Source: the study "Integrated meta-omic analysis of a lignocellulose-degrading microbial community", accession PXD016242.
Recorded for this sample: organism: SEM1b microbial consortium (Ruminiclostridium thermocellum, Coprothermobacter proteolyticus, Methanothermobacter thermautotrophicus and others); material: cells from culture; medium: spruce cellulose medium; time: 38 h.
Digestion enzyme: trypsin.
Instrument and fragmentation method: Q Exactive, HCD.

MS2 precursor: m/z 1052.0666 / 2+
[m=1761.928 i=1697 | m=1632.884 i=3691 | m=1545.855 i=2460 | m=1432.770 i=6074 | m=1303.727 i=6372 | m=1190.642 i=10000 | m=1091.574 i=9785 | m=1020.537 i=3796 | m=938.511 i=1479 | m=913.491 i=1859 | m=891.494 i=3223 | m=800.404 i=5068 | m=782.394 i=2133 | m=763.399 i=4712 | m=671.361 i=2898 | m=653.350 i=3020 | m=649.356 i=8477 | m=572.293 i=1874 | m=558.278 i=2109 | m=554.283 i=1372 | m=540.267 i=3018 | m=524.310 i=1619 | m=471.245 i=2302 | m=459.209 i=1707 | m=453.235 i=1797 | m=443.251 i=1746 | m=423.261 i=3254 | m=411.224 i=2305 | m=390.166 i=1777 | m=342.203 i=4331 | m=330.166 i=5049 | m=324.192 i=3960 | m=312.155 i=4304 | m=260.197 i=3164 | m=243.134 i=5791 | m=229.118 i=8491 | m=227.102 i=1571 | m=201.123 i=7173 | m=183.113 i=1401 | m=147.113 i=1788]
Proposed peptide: EVLESLEIVAEKNPEYLK, confident
Molecular formula: C95H155N21O32 | Protein match: Glutamate dehydrogenase (Cthe_0374, A3DCD3) | Protein positions: 27-44 | Measured neutral mass: 2102.119 Da
Peak assignments: 147.113: y_1, 201.123: a_2, 227.102: internal PE, 229.118: b_2, 243.134: internal LE, 260.197: y_2, 312.155: internal LES-18, 324.192: b_3-18, 330.166: internal LES, 342.203: b_3, 390.166: internal PEY, 423.261: y_3, 443.251: a_4, 453.235: b_4-18, 459.209: internal ESLE, 471.245: b_4, 540.267: b_5-18, 558.278: b_5, 649.356: y_5, 653.350: b_6-18, 671.361: b_6, 763.399: y_6, 782.394: b_7-18, 800.404: b_7, 891.494: y_7, 913.491: b_8, 1020.537: y_8, 1091.574: y_9, 1190.642: y_10, 1303.727: y_11, 1432.770: y_12, 1545.855: y_13, 1632.884: y_14, 1761.928: y_15